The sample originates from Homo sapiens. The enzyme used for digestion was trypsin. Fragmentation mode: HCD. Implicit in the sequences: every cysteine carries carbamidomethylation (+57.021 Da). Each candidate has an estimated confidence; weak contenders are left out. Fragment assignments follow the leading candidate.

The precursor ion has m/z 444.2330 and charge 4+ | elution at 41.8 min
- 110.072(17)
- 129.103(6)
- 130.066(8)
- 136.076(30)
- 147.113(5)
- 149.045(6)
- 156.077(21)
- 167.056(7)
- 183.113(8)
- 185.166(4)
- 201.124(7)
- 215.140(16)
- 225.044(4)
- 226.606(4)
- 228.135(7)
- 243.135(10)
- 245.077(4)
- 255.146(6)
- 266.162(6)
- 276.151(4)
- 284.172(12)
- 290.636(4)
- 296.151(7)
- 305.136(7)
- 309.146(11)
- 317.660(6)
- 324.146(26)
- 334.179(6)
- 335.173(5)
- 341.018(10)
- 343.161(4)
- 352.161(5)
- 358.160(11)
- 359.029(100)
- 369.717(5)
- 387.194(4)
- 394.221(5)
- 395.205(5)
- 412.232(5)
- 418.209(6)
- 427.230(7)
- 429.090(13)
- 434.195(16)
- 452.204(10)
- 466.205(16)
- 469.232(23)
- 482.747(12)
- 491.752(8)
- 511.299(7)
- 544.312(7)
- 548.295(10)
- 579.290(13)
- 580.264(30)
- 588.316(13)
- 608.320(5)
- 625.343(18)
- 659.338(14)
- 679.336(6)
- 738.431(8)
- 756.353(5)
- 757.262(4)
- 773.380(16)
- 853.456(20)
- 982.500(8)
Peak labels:
m/z 110.072: Imm-H
m/z 129.103: y1-H2O
m/z 147.113: y1
m/z 226.606: b3++
m/z 266.162: y2-H2O
m/z 284.172: y2
m/z 290.636: b4++
m/z 296.151: a2
m/z 324.146: b2
m/z 343.161: internal-DIN
m/z 358.160: internal-LED
m/z 369.717: y6++
m/z 394.221: y3-H2O
m/z 395.205: y3-NH3
m/z 412.232: y3
m/z 427.230: y7++
m/z 434.195: b3-H2O
m/z 452.204: b3
m/z 482.747: y8-H2O++
m/z 491.752: y8++
m/z 511.299: y4
m/z 548.295: y9++
m/z 580.264: b4
m/z 608.320: y5-NH3
m/z 625.343: y5
m/z 679.336: b5
m/z 738.431: y6
m/z 853.456: y7
m/z 982.500: y8
Best hit: HWQQVLEDINVQHK (0.99)
Mods: none
Theoretical neutral mass: 1772.8958 Da
Mass error: +4.0 ppm
Explained intensity: 40%
Cleavages seen: 12 of 13
Source protein: Mediator of RNA polymerase II transcription subunit 28 (MED28, Q9H204)
Organism: Homo sapiens
Stretches of unproven order: H1-W2